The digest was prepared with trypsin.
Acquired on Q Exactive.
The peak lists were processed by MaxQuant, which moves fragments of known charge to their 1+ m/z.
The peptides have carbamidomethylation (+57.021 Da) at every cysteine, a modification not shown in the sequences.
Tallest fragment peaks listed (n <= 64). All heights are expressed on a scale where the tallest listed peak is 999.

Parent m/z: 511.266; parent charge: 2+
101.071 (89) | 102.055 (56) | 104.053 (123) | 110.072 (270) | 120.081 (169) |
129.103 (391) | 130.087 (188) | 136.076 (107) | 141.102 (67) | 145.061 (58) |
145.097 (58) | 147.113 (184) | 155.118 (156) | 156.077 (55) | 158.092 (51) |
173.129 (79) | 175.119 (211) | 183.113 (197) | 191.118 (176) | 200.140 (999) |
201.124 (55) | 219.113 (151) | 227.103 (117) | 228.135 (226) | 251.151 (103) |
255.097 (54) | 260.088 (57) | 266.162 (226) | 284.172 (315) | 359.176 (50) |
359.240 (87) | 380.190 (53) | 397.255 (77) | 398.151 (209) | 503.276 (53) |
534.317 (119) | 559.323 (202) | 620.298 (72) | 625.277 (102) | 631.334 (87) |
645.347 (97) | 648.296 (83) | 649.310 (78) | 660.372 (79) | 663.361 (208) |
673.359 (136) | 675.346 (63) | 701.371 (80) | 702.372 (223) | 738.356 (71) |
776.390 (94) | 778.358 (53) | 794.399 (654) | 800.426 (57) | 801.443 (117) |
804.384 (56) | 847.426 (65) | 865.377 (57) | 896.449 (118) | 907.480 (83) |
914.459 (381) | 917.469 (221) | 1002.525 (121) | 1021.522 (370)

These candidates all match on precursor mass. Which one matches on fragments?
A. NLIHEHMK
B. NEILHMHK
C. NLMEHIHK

Best fit: C
Matched ions (b and y): 4 for A, 4 for B and 11 for C.

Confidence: 99%
Interpreted peaks:
ion	m/z
E immonium	102.06
M immonium	104.05
H immonium	110.07
y1-H2O	129.10
y1-NH3	130.09
y1	147.11
a2	200.14
b2	228.14
y2-H2O	266.16
y2	284.17
b3	359.18
EHI internal	380.19
y3	397.26
MEH internal	398.15
y4	534.32
b5	625.28
y5-H2O	645.35
y5	663.36
b6	738.36
y6-H2O	776.39
y6	794.40
y7	907.48
parent	1021.52